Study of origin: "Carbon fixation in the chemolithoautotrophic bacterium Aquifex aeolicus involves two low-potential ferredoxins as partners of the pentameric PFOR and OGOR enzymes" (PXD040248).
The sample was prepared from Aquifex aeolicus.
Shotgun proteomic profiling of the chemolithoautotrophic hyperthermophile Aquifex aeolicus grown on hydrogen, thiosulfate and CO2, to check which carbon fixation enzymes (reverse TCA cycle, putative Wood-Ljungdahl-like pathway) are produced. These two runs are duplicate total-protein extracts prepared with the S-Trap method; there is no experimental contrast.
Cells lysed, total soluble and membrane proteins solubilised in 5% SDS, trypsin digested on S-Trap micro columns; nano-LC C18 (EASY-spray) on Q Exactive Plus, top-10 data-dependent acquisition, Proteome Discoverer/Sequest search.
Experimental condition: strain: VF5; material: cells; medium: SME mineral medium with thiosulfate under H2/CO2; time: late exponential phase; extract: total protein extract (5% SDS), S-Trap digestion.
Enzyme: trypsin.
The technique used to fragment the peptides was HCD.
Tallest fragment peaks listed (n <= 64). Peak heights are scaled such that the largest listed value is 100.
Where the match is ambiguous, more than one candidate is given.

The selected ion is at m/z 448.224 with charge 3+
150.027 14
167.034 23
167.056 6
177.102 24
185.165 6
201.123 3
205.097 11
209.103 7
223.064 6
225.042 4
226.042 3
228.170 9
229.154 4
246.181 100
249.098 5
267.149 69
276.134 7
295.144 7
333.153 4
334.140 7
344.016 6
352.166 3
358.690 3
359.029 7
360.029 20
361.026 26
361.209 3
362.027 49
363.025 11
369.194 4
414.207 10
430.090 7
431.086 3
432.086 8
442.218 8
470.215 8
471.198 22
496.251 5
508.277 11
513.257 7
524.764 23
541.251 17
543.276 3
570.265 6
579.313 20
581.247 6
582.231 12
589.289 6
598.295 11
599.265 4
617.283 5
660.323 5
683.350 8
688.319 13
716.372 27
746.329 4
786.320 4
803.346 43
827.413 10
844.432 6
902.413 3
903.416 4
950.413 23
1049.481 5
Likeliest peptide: FFGFQHAFDVK
Confidence: 99%
Lower-ranked matches: n/a
Formula: C67H87N15O15
Intensity explained: 51%
Cleavages seen: 9 of 10
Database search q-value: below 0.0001
Neutral mass: 1341.650 Da
Residues the ladder does not order: V10-K11
Peak annotations: {"internal-FG-CO": 177.10, "internal-FG": 205.10, "internal-HA": 209.10, "y2-H2O": 228.17, "y2-NH3": 229.15, "y2": 246.18, "a2": 267.15, "internal-FQ": 276.13, "b2": 295.14, "internal-GFQ": 333.15, "internal-AFD": 334.14, "b3": 352.17, "y6++": 358.69, "y3": 361.21, "y7-NH3++": 414.21, "parent-H2O+++": 442.22, "internal-GFQH": 470.22, "internal-HAFD": 471.20, "y8++": 496.25, "y4": 508.28, "y9++": 524.76, "y5": 579.31, "y10-H2O++": 589.29, "y10++": 598.30, "y6": 716.37, "y7": 844.43}